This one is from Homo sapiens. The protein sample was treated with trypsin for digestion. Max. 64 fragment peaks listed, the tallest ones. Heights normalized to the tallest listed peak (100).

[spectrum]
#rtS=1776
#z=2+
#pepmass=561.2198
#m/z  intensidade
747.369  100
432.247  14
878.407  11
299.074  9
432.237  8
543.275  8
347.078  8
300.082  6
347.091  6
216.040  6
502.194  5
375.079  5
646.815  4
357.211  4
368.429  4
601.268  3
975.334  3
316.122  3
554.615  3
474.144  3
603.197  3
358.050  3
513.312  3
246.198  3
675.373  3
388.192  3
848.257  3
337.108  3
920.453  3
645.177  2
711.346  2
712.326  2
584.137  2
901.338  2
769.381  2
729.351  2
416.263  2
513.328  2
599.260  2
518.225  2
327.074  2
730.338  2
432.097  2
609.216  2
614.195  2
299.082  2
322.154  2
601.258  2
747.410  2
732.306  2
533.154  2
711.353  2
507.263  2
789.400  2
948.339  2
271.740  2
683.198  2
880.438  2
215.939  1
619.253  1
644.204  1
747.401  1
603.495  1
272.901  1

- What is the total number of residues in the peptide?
  Its length is 8 residues.

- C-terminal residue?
  Lysine, K.

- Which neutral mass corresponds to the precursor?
  Result 1120.425 Da; calc: (m/z − 1.00728) × 2.

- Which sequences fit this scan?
  Y[Phospho]MWEGEVK
Confidence: very high

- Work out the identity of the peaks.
  432.247,y4
747.369,y6
878.407,y7
375.079,b2
975.334,b7
357.211,y3-H2O
543.275,y5-H2O
729.351,y6-H2O
730.338,y6-NH3
216.040,a1
347.078,a2
502.194,internal WEGE

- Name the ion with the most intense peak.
  m/z 747.369 is due to y6, that is, the last 6 residues (WEGEVK), charge 1+.

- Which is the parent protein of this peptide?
  Zinc finger protein 318 (ZNF318, Q5VUA4), residues 1817 to 1824.